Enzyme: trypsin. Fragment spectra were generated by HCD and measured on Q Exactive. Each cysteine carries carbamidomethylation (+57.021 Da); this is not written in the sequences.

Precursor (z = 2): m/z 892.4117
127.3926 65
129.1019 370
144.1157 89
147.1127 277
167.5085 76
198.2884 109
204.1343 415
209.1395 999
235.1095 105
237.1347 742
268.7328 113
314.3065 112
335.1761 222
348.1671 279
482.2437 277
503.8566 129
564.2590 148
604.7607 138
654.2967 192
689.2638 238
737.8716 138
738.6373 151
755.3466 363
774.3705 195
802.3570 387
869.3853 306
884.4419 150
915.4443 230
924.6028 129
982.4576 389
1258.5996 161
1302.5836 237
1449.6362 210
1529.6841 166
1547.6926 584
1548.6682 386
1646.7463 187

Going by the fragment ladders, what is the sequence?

For precursor m/z 892.4117 and charge 2+: neutral mass 1782.809 Da.

y-ion series, C-terminus onward, starting at 19.018 (water plus a proton):
y1 147.1127: +128.0949 = K
y2 204.1343: +57.0216 = G
y3 335.1761: +131.0418 = M
y4 482.2437: +147.0676 = F
y6 654.2967: +172.0530 = a gap that may be D + G (this step gives no order)
y7 755.3466: +101.0499 = T
y8 869.3853: +114.0387 = N
y9 982.4576: +113.0723 = L/I
y11 1258.5996: +276.1420 = a gap that may be L/I + Y (this step gives no order)
y13 1547.6926: +289.0930 = a gap that may be C(+57.02) + E (this step gives no order)
y14 1646.7463: +99.0537 = V
From the final y ion to the whole peptide (MH+): 137.07 = H

We read the b series from the N-terminus, starting from a proton (1.007):
b2 237.1347: +236.1274 = a gap that may be H + V (this step gives no order)
b 689.2638: +452.1291 = a gap, left open
b 802.3570: +113.0932 = L/I
b 915.4443: +113.0873 = L/I
b 1302.5836: +387.1393 = a gap, left open
b 1449.6362: +147.0526 = F
End of the b ladder to MH+ - H2O: 316.17 = a gap, left open

Given the precursor mass, the b ion at 689.2638 and the y ion at 1258.5996 break bonds that are 163.04 apart: Y

Together the steps give HV[gap 289.0930]YLLNT[gap 172.0530]FMGK, with each open stretch written as its mass. L is written for L/I.

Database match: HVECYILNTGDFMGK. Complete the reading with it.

The gap of 289.0930 is EC[Carbamidomethyl], calculated 289.073.
The gap of 172.0530 is GD, calculated 172.048.
The whole peptide comes to 1782.807 Da, against 1782.809 measured.

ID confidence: 0.99
Ion assignments:
y1-18 129.1019
y1 147.1127
y2 204.1343
a2 209.1395
b2 237.1347
y3 335.1761
b3-18 348.1671
y4 482.2437
y6 654.2967
b5 689.2638
y7 755.3466
b6 802.3570
y8 869.3853
b7 915.4443
y9 982.4576
y11 1258.5996
b11 1302.5836
b12 1449.6362
y13-18 1529.6841
y13 1547.6926
y14 1646.7463